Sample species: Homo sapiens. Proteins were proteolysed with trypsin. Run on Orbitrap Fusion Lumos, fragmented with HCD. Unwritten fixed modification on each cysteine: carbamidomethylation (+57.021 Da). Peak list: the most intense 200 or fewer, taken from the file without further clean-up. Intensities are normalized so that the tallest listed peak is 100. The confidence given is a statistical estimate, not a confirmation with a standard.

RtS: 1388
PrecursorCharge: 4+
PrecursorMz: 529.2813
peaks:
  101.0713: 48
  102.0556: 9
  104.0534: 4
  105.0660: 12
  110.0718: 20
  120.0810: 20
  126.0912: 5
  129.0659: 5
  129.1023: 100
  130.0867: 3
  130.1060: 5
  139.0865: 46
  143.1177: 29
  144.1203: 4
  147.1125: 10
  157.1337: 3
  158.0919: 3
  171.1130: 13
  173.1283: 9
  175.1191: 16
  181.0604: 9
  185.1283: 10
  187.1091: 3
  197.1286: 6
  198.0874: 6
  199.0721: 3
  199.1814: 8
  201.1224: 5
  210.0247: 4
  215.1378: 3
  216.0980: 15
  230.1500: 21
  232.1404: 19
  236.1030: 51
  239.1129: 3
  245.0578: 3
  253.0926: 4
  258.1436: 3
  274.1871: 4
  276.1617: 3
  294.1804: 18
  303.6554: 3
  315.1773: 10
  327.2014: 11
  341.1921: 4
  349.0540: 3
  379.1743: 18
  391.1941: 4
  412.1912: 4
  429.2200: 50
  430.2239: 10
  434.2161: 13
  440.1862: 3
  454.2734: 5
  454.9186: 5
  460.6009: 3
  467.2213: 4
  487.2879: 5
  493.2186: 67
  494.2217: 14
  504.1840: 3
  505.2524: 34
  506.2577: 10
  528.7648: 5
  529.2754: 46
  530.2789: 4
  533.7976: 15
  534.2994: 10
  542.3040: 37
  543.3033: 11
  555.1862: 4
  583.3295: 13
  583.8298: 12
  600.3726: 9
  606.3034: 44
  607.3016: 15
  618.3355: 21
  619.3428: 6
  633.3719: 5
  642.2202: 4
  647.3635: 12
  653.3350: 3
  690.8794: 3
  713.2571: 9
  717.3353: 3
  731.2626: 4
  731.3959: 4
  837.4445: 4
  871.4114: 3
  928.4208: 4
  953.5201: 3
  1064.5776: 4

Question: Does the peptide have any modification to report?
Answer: Reportable modification: yes; oxidation on M17.

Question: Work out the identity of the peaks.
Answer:
175.12 → y_1
232.14 → y_2
379.17 → y_3
493.22 → y_4
606.30 → y_5
303.66 → y_5^2
230.15 → b_2
487.29 → b_5
600.37 → b_6
533.80 → b_10^2
583.33 → b_11^2
647.36 → b_12^2
690.88 → b_13^2
158.09 → y_1-NH3
315.18 → y_3-CH4SO
429.22 → y_4-CH4SO
542.30 → y_5-CH4SO
717.34 → y_6-NH3
258.14 → int. GLS
101.07 → imm(Q)
104.05 → imm(M)
110.07 → imm(H)
430.22 → y_4-CH4SO iso1
494.22 → y_4 iso1
534.30 → b_10^2 iso1
543.30 → y_5-CH4SO iso1
583.83 → b_11^2 iso1
607.30 → y_5 iso1

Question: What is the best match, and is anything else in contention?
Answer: TKGLSILTHDVQSQLNM[Oxidation]GR
Confidence in the match: confident